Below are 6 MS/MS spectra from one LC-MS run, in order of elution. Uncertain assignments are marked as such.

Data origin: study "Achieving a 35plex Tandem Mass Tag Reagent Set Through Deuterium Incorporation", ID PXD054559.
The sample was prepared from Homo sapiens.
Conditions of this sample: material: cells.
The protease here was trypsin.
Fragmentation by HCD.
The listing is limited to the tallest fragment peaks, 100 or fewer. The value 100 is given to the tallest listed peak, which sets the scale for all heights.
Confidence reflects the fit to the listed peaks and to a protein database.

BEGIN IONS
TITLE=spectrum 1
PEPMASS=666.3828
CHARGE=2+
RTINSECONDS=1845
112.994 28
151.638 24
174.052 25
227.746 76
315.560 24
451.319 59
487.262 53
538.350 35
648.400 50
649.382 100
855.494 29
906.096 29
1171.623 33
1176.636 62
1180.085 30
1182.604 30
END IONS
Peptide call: not identified

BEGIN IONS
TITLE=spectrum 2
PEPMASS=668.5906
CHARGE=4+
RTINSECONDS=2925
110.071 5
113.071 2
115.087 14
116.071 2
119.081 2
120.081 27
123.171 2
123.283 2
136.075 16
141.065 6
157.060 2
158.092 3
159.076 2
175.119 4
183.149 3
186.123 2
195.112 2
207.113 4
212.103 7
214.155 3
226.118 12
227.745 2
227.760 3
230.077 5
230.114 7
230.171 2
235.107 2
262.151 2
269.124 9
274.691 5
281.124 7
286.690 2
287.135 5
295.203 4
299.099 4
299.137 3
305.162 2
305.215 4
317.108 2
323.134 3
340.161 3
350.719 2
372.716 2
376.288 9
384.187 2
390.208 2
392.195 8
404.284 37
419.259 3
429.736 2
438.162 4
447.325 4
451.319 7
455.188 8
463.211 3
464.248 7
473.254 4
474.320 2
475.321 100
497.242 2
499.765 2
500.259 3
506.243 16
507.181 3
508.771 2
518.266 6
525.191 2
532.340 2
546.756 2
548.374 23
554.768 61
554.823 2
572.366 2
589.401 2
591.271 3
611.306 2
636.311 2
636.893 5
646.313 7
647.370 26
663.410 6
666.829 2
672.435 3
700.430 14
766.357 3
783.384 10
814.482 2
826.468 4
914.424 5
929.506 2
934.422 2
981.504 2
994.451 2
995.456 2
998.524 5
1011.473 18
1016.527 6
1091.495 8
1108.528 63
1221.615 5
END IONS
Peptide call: unknown

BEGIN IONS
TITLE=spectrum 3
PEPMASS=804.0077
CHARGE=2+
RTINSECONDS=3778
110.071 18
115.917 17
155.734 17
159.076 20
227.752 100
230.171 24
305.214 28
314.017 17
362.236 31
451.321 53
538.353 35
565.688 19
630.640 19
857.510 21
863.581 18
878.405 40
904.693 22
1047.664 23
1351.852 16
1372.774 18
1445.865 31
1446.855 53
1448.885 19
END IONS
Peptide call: (+304.21)-GPTPSLVLSK(+304.21) - highly likely
Fragment annotation: 305.21 tag ion, 362.24 b1, 451.32 y1, 538.35 y2, 857.51 b6, 863.58 y5, 1047.66 y7

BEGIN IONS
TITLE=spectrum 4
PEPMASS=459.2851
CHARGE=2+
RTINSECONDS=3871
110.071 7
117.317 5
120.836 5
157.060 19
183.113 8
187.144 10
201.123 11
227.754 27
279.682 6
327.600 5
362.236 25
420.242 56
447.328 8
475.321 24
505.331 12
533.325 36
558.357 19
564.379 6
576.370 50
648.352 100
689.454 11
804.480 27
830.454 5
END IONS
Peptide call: no reliable match

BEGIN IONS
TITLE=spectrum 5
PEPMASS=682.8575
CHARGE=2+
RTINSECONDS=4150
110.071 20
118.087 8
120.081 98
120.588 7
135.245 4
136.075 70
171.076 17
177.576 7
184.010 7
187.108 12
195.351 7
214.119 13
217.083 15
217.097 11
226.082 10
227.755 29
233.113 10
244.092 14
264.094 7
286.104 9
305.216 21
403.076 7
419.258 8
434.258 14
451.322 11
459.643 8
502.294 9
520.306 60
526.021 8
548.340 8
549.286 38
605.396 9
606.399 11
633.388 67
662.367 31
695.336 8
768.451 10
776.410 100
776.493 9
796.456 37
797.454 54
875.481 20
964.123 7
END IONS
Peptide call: none found

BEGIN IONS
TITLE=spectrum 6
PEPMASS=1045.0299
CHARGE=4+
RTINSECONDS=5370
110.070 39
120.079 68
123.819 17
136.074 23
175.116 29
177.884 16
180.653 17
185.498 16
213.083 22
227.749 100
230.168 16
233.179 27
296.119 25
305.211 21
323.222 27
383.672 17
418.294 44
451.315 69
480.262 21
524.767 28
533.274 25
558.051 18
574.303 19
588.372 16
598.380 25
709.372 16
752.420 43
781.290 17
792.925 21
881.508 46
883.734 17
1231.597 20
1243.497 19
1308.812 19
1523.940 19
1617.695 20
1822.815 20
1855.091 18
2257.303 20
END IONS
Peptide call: no peptide assigned